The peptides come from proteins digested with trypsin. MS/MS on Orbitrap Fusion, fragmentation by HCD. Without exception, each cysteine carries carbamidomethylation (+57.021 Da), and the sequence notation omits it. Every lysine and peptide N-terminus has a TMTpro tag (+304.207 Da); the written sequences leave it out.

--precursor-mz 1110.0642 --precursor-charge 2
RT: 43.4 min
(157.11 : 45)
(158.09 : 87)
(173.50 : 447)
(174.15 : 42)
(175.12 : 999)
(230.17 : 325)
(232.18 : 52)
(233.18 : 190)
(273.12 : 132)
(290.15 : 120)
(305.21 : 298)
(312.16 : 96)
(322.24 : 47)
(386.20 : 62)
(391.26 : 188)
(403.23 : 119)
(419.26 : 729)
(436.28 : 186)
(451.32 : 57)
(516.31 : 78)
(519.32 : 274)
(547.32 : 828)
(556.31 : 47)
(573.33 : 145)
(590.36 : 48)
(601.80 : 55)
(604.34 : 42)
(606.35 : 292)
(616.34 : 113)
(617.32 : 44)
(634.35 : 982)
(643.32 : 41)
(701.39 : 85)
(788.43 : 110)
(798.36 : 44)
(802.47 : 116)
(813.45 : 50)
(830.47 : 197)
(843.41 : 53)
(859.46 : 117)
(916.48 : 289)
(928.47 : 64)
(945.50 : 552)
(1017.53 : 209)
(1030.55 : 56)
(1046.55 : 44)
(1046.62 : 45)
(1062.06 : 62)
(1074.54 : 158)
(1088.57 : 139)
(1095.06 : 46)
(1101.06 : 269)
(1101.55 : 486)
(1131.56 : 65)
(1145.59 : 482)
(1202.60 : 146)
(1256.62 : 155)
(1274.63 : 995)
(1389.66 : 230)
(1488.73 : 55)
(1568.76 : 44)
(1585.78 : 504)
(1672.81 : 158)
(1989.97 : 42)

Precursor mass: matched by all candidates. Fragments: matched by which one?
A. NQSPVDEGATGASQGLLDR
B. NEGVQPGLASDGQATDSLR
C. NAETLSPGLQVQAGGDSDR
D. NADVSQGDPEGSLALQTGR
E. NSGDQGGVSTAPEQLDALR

The answer is NQSPVDEGATGASQGLLDR, option A. Matched b and y ion counts: 25 for A, 2 for B, 5 for C, 2 for D and 2 for E.

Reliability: 99%
Explained peaks:
m/z 175.12: y1
m/z 290.15: y2
m/z 403.23: y3
m/z 516.31: y4
m/z 573.33: y5
m/z 701.39: y6
m/z 788.43: y7
m/z 859.46: y8
m/z 916.48: y9
m/z 1017.53: y10
m/z 1088.57: y11
m/z 1145.59: y12
m/z 1274.63: y13
m/z 1389.66: y14
m/z 1488.73: y15
m/z 1585.78: y16
m/z 1672.81: y17
m/z 419.26: b1
m/z 547.32: b2
m/z 634.35: b3
m/z 830.47: b5
m/z 945.50: b6
m/z 1074.54: b7
m/z 1131.56: b8
m/z 1202.60: b9
m/z 157.11: y1-18
m/z 158.09: y1-17
m/z 273.12: y2-17
m/z 386.20: y3-17
m/z 556.31: y5-17
m/z 1256.62: y13-18
m/z 1568.76: y16-17
m/z 616.34: b3-18
m/z 617.32: b3-17
m/z 928.47: b6-17
m/z 391.26: a1
m/z 519.32: a2
m/z 606.35: a3
m/z 802.47: a5
m/z 1101.06: parent-18(2+)
m/z 1101.55: parent-17(2+)
m/z 312.16: internal-PVD
m/z 305.21: cleaved tag